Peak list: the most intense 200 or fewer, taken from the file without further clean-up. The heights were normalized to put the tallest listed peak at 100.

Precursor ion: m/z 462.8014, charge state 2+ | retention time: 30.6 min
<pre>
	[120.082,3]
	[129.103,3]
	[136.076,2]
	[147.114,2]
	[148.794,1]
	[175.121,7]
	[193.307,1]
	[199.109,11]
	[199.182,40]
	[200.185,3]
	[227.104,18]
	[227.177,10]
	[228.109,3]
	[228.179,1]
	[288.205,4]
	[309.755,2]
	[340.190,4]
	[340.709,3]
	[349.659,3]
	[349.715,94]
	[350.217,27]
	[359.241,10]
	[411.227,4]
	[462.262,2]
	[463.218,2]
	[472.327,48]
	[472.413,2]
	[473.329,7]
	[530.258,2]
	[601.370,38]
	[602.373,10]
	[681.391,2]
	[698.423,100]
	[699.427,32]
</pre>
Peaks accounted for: 175.121 -> y1+, 199.109 -> int PE-CO, 199.182 -> a2+, 200.185 -> a2+ M+1, 227.104 -> int PE, 227.177 -> b2+, 228.109 -> int PE M+1, 228.179 -> b2+ M+1, 288.205 -> y2+, 340.190 -> int LPE, 340.709 -> y6-H2O++, 349.715 -> y6++, 350.217 -> y6++ M+1, 359.241 -> y3+, 411.227 -> int PELA, 472.327 -> y4+, 473.329 -> y4+ M+1, 601.370 -> y5+, 602.373 -> y5+ M+1, 681.391 -> y6-NH3+, 698.423 -> y6+, 699.427 -> y6+ M+1
Shortlist: {"LLPELAIR": "high, 99%"}
Formula: C43H77N11O11; Matched intensity: 95%; Bonds covered: 6 of 7; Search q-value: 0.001; Stretches of unproven order: none

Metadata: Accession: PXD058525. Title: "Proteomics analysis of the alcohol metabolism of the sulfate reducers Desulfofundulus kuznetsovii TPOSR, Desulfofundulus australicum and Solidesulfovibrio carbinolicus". Sample details: material: cells; genotype: wild type; treatment: electron donor: methanol; dose: 20 mM; medium: sulfate basal medium with cobalt and vitamin B12; time: mid-exponential phase. The proteins were cleaved with trypsin. For these measurements the instrument was Orbitrap Exploris 480 and fragmentation was done by HCD.